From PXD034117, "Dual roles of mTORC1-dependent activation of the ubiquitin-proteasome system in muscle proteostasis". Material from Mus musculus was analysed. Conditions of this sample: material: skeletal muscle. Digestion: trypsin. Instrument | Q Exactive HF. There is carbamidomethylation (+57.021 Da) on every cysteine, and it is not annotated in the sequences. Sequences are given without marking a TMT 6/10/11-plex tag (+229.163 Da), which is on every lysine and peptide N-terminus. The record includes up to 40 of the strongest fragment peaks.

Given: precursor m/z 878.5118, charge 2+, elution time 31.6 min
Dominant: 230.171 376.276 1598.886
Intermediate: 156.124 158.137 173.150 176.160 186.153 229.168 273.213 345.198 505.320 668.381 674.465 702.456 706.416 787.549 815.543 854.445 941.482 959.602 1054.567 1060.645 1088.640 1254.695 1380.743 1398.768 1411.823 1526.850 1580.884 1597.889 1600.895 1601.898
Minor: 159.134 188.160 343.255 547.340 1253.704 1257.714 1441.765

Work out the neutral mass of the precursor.
1755.009 Da, calculated as (m/z − 1.00728) × 2.

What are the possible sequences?
DKLSGEYEK (very strong, 99%)

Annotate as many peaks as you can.
230.17: tag ion
345.20: b1
376.28: y1
505.32: y2
668.38: y3
674.47: a2
702.46: b2
706.42: y8(2+)
787.55: a3
815.54: b3
854.45: y5
941.48: y6
959.60: b5
1054.57: y7
1060.65: a6
1088.64: b6
1380.74: b8
1411.82: y8

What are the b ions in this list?
b1, b2, b3, b5, b6 and b8.

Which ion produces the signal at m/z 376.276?
The peak at m/z 376.276 belongs to y1, i.e. the last residue (K), charge 1+.